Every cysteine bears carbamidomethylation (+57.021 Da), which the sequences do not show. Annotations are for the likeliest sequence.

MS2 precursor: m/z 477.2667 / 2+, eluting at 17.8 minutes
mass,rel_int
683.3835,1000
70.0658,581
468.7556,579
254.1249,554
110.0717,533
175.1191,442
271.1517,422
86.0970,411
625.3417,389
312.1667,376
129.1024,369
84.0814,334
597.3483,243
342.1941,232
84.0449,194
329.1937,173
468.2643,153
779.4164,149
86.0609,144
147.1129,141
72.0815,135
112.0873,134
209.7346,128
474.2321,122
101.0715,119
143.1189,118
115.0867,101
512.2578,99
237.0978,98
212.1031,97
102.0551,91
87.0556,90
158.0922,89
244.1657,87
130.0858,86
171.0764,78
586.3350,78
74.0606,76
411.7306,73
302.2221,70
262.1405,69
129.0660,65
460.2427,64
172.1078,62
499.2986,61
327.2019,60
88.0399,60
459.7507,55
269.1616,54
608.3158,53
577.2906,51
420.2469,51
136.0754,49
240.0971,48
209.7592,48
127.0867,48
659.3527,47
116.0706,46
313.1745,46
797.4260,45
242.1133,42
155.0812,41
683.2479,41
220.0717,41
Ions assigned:
175.1191,y1
329.1937,y3
499.2986,y5
586.3350,y6
683.3835,y7
342.1941,y7 2+
420.2469,y8 2+
271.1517,b2
512.2578,b5
625.3417,b6
313.1745,b6 2+
779.4164,b8
158.0922,y1-NH3
312.1667,y3-NH3
411.7306,y8-NH3 2+
254.1249,b2-NH3
608.3158,b6-NH3
87.0556,a1
597.3483,a6
468.2643,p-H2O 2+
468.7556,p-NH3 2+
127.0867,PG-CO internal
155.0812,PG internal
242.1133,PSG internal
70.0658,imm P
86.0970,imm L/I
112.0873,imm R-NH3
Sequences that fit:
1. NRPSGIPGR - 99%
Modified residues: none | Precursor mass error: -1.5 ppm | Share of listed intensity explained: 62% | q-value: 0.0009 | Cleavage: one end was not made by the enzyme | Order not fixed by the main ion series: P7-G8

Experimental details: Taxon: Ursus arctos arctos. Plasma proteomics of wild subadult Scandinavian brown bears sampled during hibernation (winter) and in the active state (summer). Paired winter and summer samples from the same bears allow identification of proteins linked to hibernation physiology. Experimental condition: material: blood plasma (EDTA); extract: 50K MWCO filter permeate. Peptides were produced with trypsin as the protease. Acquired on Q Exactive HF with HCD.